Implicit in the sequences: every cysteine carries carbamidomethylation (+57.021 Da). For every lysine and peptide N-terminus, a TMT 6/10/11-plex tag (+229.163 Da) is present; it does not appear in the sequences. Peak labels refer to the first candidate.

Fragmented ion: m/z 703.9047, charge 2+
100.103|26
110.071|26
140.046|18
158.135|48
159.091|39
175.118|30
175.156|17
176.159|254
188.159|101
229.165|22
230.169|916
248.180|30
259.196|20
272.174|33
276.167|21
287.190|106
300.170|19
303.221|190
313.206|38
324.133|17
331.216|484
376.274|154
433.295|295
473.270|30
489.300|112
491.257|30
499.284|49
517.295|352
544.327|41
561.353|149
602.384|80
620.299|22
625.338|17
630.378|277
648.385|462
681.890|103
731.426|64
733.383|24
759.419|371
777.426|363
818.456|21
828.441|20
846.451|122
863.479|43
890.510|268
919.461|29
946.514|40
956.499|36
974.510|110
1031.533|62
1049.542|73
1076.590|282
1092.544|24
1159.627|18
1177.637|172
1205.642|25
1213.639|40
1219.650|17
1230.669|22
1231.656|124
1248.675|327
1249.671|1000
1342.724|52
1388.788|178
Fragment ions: y1 376.274 | y2 433.295 | y3 561.353 | y4 648.385 | y5 777.426 | y6 890.510 | y7 1076.590 | b1 331.216 | b2 517.295 | b3 630.378 | b4 759.419 | b5 846.451 | b6 974.510 | b7 1031.533 | y3-NH3 544.327 | b2-H2O 499.284 | b5-H2O 828.441 | b6-H2O 956.499 | a1 303.221 | a2 489.300 | a3 602.384 | a4 731.426 | a5 818.456 | a6 946.514 | WL-CO internal 272.174 | WL internal 300.170 | immonium W 159.091 | whole tag 230.169
Best match: TWLESQGK (99%)
Modifications: only the fixed ones; Precursor mass error: -1.6 ppm; Share of listed intensity explained: 63%; From protein: Matrin-type domain-containing protein (NEMVEDRAFT_v1g238693, A7RJ77); Organism: Nematostella vectensis; Neutral mass: 1405.795 Da; Order not fixed by the main ion series: none

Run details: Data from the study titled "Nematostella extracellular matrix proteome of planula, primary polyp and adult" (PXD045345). The sample was prepared from Nematostella vectensis. The sample: material: decellularized mesoglea (extracellular matrix). The peptides result from digestion with trypsin. Recorded on Q Exactive.